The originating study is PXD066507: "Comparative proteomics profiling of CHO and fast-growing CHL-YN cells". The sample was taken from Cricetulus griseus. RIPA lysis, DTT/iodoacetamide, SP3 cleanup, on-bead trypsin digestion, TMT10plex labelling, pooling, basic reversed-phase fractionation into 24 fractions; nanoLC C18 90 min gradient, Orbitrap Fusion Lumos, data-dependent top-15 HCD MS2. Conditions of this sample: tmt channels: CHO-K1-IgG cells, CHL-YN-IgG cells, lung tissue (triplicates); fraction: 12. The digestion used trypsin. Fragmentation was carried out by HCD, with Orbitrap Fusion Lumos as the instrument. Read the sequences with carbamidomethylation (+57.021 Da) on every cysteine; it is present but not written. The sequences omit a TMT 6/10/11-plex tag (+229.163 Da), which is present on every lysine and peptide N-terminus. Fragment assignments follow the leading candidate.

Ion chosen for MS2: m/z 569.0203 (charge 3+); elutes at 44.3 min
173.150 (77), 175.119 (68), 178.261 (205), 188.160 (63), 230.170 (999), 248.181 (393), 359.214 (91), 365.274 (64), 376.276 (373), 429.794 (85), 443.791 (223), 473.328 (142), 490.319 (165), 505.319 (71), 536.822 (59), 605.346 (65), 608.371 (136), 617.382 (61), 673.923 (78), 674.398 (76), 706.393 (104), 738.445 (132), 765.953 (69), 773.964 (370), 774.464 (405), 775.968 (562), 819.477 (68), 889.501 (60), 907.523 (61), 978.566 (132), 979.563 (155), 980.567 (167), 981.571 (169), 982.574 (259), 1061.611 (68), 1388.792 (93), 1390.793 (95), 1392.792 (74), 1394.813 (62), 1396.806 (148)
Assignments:
ion	m/z
tag ion	230.170
y1	376.276
b4++	443.791
y2	490.319
y3	605.346
b7++	608.371
y4	706.393
y5	819.477
y7	1061.611
Interpretation: GKLEITDNK, firm
Backbone bonds with an ion: 6 of 8 | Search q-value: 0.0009